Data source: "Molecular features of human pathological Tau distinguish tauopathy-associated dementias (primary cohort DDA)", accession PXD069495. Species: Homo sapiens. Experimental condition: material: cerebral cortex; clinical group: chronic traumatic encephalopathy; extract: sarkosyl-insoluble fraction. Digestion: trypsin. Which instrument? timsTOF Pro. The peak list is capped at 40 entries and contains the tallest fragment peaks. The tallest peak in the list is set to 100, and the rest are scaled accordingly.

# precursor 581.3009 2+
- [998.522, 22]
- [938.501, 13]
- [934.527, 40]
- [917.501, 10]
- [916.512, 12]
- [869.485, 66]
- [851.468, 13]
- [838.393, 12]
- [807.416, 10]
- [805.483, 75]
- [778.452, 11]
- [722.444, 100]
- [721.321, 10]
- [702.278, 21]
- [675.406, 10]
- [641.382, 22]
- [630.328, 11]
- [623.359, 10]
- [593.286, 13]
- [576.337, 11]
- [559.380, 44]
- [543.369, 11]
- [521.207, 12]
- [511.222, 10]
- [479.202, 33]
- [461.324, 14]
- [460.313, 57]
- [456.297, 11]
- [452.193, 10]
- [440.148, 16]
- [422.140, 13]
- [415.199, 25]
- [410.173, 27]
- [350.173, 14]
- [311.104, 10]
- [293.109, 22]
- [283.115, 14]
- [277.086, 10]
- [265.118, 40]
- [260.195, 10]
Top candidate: YEM[Oxidation]YVSILK [very strong]
Modified residues: oxidation on M3
Formula: C54H84N10O16S
Monoisotopic mass: 1160.5787 Da
Explained intensity: 68%
Cleavages seen: 6 of 8
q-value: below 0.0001
Source protein: PH and SEC7 domain-containing protein 3 (PSD3, Q9NYI0)
Precursor neutral mass: 1160.587 Da
Residues whose order the peaks leave open: S6-I7, L8-K9
Fragment matches: 260.20 y(2); 460.31 y(4); 559.38 y(5); 722.44 y(6); 869.49 y(7); 998.52 y(8); 293.11 b(2); 440.15 b(3); 702.28 b(5); 805.48 y(7)-CH4SO; 851.47 y(7)-H2O; 934.53 y(8)-CH4SO; 422.14 b(3)-H2O; 838.39 b(7)-CH4SO; 265.12 a(2); 277.09 internal EM[Oxidation]; 311.10 internal M[Oxidation]Y; 350.17 internal YVS; 410.17 internal M[Oxidation]YV